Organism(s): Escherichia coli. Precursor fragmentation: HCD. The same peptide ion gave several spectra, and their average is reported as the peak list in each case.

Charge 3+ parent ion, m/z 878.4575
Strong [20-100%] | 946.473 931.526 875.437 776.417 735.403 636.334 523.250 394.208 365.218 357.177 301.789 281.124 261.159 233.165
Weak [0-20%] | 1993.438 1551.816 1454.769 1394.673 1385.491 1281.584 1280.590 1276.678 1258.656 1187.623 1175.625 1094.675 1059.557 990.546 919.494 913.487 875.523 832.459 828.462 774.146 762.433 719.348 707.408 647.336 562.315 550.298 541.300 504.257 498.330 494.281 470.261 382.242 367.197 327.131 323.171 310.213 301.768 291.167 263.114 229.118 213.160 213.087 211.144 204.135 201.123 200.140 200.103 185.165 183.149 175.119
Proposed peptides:
- M(+15.99)M(+15.99)HLELVPVPPVAQLAGVSQHYGK: fairly high, 95%
PTMs: oxidation on M1 and oxidation on M2
Share of listed intensity explained: 22%
Assignments:
y2: 204.14
y3: 367.20
y4: 504.26
y6: 719.35
y8: 875.44
y9: 946.47
y10: 1059.56
y11: 1187.62
y12: 1258.66
y14: 1454.77
y15: 1551.82
y15^2: 776.42
internal LVP: 310.21
internal PPVA: 365.22